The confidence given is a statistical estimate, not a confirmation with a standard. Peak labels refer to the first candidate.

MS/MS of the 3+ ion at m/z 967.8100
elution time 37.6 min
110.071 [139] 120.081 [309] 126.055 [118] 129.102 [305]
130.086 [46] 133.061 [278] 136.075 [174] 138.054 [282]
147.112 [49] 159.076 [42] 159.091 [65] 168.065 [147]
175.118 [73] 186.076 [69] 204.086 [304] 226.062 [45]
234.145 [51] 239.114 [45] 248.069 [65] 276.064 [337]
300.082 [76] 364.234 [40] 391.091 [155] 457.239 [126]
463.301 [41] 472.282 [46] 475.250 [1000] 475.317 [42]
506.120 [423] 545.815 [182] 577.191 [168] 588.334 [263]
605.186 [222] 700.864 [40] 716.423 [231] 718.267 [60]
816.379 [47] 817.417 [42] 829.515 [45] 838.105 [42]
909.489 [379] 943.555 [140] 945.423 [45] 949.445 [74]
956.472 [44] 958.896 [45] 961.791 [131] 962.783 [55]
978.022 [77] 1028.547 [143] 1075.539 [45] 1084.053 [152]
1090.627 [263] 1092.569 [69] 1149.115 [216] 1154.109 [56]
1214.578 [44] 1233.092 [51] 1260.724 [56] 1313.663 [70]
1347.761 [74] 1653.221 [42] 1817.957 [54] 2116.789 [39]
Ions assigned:
m/z 147.11: y1
m/z 234.15: y2
m/z 475.25: y5
m/z 588.33: y6
m/z 716.42: y7
m/z 829.52: y8
m/z 943.56: y9
m/z 472.28: y9++
m/z 1090.63: y10
m/z 545.82: y10++
m/z 1260.72: y12
m/z 1347.76: y13
m/z 1817.96: y18
m/z 909.49: y18++
m/z 978.02: y19++
m/z 1028.55: y20++
m/z 1092.57: y21++
m/z 1149.12: y22++
m/z 1313.66: y25++
m/z 276.06: b2
m/z 391.09: b3
m/z 506.12: b4
m/z 605.19: b5
m/z 718.27: b6
m/z 129.10: y1-H2O
m/z 130.09: y1-NH3
m/z 457.24: y5-H2O
m/z 1084.05: y21-NH3++
m/z 248.07: a2
m/z 577.19: a5
m/z 961.79: prec-H2O+++
m/z 159.08: internal-GT
m/z 239.11: internal-TH
m/z 110.07: H immonium
m/z 120.08: F immonium
Plausible peptides:
* DC[+57.0215]DDVLQTHPSGTQSGIFNIKLPGSSK (confidence 99%)
Modifications: carbamidomethylation on C2; Calculated monoisotopic mass: 2900.3974 Da; Precursor mass error: +3.7 ppm; Bond coverage: 18 of 26; From protein: Fibrinogen alpha chain (FGA, P02671); Location: 631-657

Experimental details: Sample origin: Homo sapiens. Experimental condition: material: urine; clinical group: healthy; extract: protein fraction (ultrafiltration retentate, digested); fraction: fraction 6; method: LC-MS/MS, Q Exactive. The experiment used HCD for fragmentation.